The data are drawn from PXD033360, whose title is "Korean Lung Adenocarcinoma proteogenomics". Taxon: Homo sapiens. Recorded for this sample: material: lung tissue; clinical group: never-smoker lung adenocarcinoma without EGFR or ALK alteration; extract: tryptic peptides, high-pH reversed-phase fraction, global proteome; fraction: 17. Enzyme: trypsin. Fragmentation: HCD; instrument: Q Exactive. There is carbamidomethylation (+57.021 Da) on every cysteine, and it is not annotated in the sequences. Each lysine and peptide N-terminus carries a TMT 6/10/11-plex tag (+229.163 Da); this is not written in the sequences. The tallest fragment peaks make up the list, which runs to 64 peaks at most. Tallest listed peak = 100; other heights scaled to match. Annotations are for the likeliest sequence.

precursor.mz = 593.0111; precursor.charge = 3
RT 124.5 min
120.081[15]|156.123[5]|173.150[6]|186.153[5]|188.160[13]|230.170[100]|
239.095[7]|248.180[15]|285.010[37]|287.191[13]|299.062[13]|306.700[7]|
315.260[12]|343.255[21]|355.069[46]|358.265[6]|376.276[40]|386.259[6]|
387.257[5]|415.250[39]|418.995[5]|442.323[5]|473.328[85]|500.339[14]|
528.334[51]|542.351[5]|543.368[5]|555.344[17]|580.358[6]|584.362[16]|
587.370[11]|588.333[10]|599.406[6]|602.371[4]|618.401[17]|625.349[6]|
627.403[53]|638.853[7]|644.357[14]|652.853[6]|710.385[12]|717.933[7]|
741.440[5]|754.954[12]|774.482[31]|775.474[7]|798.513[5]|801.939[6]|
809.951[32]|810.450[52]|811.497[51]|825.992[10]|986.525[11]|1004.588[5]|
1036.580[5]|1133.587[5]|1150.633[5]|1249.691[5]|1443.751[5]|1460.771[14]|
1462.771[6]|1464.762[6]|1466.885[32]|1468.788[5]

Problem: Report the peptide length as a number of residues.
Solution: It has 11 residues.

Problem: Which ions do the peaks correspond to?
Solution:
| m/z | ion |
|---|---|
| 376.276 | y(1) |
| 473.328 | y(2) |
| 602.371 | y(3) |
| 1150.633 | y(7) |
| 1249.691 | y(8) |
| 625.349 | y(8)^2+ |
| 287.191 | b(1) |
| 415.250 | b(2) |
| 528.334 | b(3) |
| 627.403 | b(4) |
| 588.333 | b(8)^2+ |
| 652.853 | b(9)^2+ |
| 358.265 | y(1)-H2O |
| 584.362 | y(3)-H2O |
| 741.440 | y(4)-NH3 |
| 986.525 | y(6)-NH3 |
| 1133.587 | y(7)-NH3 |
| 387.257 | a(2) |
| 500.339 | a(3) |
| 599.406 | a(4) |
| 120.081 | immonium F |
| 230.170 | intact tag |

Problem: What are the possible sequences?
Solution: GQIVFMNREPK, probability 99%